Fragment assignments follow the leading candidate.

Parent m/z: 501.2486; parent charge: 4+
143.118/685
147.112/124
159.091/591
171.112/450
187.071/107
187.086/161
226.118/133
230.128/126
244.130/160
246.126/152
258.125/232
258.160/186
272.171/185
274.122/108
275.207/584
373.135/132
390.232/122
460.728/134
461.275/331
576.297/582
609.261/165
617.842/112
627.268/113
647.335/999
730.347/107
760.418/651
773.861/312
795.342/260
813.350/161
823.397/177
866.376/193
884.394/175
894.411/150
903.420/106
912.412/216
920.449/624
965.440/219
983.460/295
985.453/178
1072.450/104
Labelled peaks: y(1) at 147.112, y(2) at 275.207, y(3) at 390.232, y(4) at 461.275, y(5) at 576.297, y(6) at 647.335, y(7) at 760.418, y(8) at 920.449, y(8)^2+ at 460.728, y(13)^2+ at 730.347, y(14)^2+ at 773.861, y(15)^2+ at 823.397, b(2) at 171.112, b(9) at 983.460, y(8)-NH3 at 903.420, b(9)-H2O at 965.440, a(2) at 143.118, internal AD at 187.071, internal AW-CO at 230.128, internal DK at 244.130, internal C[Carbamidomethyl]L-CO at 246.126, internal AW at 258.125, internal C[Carbamidomethyl]L at 274.122, internal ADAD at 373.135, immonium W at 159.091
Hits:
1. VAWVSHDSTVC[Carbamidomethyl]LADADKK [0.99]
Modifications: carbamidomethylation on C11 | Formula: C86H136N24O29S | Monoisotopic mass: 2000.9626 Da | Share of listed intensity explained: 76% | Bonds covered: 13 of 17 | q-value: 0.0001 | Taxon: Homo sapiens | Stretches of unproven order: V1-A2, H6-T9

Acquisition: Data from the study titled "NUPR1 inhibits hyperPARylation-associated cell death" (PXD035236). Material from Homo sapiens was analysed. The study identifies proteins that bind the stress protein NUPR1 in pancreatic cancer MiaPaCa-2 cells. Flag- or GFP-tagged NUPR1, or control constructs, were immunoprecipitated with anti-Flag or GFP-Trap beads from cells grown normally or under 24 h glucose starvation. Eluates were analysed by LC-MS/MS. Recorded for this sample: strain: MiaPaCa-2; material: cell lysate immunoprecipitate; genotype: GFP-NUPR1 overexpression; treatment: glucose starvation; time: 24 h; extract: anti-GFP immunoprecipitation (GFP-Trap). Proteins were digested with trypsin. The instrument in this experiment was Q Exactive Plus; ions were fragmented by HCD.